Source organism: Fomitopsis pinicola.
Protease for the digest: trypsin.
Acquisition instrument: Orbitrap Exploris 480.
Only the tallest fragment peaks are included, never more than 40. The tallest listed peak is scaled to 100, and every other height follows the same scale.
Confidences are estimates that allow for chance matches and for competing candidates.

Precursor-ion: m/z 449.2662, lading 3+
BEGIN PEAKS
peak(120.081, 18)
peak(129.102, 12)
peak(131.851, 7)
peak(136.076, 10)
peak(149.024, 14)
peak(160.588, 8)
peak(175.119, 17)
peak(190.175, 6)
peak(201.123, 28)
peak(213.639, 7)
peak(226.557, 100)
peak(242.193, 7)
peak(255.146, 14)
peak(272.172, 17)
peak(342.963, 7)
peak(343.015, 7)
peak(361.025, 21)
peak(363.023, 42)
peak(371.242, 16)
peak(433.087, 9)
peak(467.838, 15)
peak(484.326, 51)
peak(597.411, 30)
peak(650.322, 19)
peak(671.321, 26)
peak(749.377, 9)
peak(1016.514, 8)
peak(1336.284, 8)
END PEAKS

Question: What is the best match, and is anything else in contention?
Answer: SKDGYVVILVPR (very strong, 99%)

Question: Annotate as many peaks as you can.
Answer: Y immonium = 136.08, y1 = 175.12, y2-NH3 = 255.15, y2 = 272.17, y3 = 371.24, y4 = 484.33, y5 = 597.41, b6 = 650.32, b7 = 749.38

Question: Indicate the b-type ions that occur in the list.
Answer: b6 and b7.

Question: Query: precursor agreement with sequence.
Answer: The error is +0.2 ppm relative to the theoretical m/z of 449.2661.